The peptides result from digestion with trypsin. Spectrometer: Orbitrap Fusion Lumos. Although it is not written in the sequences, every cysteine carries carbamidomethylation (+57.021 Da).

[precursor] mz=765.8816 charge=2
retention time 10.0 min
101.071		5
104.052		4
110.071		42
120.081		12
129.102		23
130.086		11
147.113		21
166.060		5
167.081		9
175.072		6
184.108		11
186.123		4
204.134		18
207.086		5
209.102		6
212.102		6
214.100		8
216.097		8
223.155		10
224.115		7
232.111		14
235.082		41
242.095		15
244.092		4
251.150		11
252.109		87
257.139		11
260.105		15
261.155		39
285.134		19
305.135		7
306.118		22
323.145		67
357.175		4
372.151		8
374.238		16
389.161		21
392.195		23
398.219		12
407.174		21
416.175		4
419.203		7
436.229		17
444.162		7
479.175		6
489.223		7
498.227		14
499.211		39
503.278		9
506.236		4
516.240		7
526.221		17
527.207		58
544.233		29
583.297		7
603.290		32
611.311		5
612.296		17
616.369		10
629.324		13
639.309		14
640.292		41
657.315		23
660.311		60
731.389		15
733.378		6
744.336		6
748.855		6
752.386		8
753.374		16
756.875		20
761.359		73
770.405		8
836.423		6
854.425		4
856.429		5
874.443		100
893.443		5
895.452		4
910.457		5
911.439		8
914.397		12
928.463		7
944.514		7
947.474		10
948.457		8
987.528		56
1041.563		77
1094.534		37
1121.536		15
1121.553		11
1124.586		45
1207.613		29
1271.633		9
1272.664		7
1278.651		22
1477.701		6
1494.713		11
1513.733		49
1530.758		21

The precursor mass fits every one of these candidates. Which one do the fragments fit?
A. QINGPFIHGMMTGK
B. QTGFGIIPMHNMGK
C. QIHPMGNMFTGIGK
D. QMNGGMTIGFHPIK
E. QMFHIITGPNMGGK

Answer: E
Counting the matched b and y ions gives 5 for A, 2 for B, 3 for C, 3 for D and 18 for E.

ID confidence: 99%
Peak identities: a1 101.071, immonium M 104.052, immonium H 110.071, immonium F 120.081, y1-H2O 129.102, y1-NH3 130.086, y1 147.113, internal-PN-CO 184.108, y2-H2O 186.123, y2 204.134, internal-PN 212.102, internal-HI-CO 223.155, a2 232.111, b2-H2O 242.095, internal-HI 251.150, internal-FH-CO 257.139, b2 260.105, y3 261.155, internal-FH 285.134, b3-H2O 389.161, y4 392.195, internal-FHI 398.219, b3 407.174, internal-MFH 416.175, b7²⁺ 436.229, y5 506.236, a4 516.240, b4-H2O 526.221, b4-NH3 527.207, b4 544.233, y6 603.290, a5 629.324, b5-H2O 639.309, b5-NH3 640.292, b5 657.315, y7 660.311, y8-NH3 744.336, b6-H2O 752.386, b6-NH3 753.374, precursor-H2O²⁺ 756.875, y8 761.359, b6 770.405, b7-NH3 854.425, y9-H2O 856.429, y9 874.443, b8-H2O 910.457, b8-NH3 911.439, b8 928.463, y10 987.528, b10-H2O 1121.553, y11 1124.586, precursor 1530.758